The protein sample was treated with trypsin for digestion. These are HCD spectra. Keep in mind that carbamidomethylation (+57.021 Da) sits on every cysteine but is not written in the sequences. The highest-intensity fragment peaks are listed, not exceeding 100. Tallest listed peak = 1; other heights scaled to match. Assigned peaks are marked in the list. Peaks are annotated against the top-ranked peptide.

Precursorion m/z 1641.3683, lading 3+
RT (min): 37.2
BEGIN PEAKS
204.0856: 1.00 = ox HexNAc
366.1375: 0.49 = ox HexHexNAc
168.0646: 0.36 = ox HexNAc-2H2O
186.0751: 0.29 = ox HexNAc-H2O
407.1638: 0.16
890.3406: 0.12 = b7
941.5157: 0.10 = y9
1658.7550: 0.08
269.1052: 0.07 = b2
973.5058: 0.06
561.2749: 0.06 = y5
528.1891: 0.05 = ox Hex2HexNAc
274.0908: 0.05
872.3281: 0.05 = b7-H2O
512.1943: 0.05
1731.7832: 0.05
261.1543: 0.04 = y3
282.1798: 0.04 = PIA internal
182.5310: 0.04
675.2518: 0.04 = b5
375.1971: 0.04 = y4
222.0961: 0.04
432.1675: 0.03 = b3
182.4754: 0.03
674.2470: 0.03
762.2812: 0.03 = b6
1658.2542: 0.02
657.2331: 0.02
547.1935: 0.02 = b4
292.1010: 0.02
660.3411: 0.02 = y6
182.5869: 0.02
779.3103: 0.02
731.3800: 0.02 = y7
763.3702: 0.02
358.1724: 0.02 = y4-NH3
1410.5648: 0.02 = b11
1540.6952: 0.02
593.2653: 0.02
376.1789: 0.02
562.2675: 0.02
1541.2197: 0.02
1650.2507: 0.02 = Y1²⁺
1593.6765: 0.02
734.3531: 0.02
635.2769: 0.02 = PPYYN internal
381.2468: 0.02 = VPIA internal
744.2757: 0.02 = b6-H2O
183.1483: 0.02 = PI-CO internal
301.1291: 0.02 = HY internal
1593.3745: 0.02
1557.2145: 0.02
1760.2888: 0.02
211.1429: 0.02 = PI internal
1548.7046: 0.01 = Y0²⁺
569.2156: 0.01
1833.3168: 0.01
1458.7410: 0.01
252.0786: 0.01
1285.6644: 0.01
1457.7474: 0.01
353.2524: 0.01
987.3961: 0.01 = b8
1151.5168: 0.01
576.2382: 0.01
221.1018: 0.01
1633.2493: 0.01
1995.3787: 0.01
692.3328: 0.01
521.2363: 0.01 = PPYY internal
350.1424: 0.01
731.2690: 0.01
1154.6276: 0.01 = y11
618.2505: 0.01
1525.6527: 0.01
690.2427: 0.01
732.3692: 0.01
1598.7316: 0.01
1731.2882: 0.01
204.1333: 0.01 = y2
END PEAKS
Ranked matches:
1. MHYDQSQPPYYNVTAM(ox)NVPIAVWNGGK with an N-glycan of about 1826 Da, composition not settled (probable, 90%)